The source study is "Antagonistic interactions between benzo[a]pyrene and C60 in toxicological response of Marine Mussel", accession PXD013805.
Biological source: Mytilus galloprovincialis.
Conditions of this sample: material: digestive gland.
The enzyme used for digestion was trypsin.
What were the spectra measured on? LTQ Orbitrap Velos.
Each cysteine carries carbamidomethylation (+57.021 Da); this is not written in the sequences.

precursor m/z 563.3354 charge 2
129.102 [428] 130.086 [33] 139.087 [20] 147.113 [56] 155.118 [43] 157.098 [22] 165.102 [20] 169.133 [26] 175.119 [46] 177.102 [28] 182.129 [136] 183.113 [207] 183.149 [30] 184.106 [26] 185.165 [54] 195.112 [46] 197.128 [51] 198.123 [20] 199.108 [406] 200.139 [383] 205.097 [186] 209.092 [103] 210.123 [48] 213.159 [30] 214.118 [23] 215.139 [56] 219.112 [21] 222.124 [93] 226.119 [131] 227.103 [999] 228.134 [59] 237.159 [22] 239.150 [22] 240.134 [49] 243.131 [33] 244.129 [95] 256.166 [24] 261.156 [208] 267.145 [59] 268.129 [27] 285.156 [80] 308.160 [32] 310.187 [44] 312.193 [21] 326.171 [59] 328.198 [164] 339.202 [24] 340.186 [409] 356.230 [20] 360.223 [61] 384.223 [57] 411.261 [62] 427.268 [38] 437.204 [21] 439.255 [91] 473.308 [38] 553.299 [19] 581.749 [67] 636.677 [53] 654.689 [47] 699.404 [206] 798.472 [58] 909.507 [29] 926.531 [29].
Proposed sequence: AKQVPELVNK
Certainty: almost certain
PTMs: none | Molecular formula: C50H88N14O15 | Monoisotopic mass: 1124.6554 Da | Share of listed intensity explained: 47% | Cleavages seen: 7 of 9 | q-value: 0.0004 | Protein match: S-(Hydroxymethyl)glutathione dehydrogenase / alcohol dehydrogenase (MGAL_10B048881, A0A8B6HNM7) | Stretches of unproven order: A1-K2, P5-E6
Identified fragments:
129.102 → y1-H2O
130.086 → y1-NH3
147.113 → y1
182.129 → b2-H2O
183.113 → b2-NH3
200.139 → b2
244.129 → y2-NH3
261.156 → y2
308.160 → internal VPE-H2O
310.187 → b3-H2O
326.171 → internal VPE
328.198 → b3
340.186 → internal PEL
356.230 → internal KQV
360.223 → y3
427.268 → b4
439.255 → internal VPEL
473.308 → y4
553.299 → internal PELVN
699.404 → y6
798.472 → y7
909.507 → y8-NH3
926.531 → y8